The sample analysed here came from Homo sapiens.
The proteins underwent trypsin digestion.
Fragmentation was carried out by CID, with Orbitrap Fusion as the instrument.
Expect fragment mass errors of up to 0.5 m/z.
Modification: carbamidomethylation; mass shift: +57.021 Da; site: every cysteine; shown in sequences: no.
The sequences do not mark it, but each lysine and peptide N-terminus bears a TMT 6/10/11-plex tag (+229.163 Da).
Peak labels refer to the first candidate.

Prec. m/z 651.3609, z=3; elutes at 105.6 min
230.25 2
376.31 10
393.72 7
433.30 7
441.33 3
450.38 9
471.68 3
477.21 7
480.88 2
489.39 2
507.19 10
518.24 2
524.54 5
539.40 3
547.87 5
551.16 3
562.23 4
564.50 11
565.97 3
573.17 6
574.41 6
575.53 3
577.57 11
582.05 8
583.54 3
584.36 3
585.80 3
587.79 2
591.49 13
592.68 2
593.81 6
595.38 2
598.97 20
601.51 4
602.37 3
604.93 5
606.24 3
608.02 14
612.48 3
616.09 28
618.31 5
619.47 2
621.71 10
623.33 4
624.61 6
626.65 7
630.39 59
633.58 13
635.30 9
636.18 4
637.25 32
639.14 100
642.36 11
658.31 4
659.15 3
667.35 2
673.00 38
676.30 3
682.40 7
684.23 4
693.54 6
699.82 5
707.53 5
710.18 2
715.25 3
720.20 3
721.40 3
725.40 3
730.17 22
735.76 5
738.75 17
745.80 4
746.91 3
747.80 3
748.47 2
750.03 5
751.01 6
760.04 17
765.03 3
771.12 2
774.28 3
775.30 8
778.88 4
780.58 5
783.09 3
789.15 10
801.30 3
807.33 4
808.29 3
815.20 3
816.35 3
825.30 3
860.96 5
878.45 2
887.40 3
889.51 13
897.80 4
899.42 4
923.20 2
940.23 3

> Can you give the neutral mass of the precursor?
By the relation M = (m/z − 1.00728) × 3, M is 1951.061 Da.

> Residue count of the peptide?
Length: 12 residues.

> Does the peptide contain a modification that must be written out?
No, there is none to report.

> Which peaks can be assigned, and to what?
mz,ion
376.31,y1+
591.49,y3+
450.38,b5++
507.19,b6++
564.50,b7++
608.02,b8++
789.15,b11++
639.14,y9-H2O++
598.97,b8-H2O++
630.39,a3+
738.75,b10++ or y4+
592.68,y3+ isotope

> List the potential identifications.
#1 HYQQLLDSFNTK | 0.99

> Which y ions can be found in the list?
y1 and y3.

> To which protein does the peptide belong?
Dedicator of cytokinesis protein 4 (DOCK4, Q8N1I0), residues 930 to 941.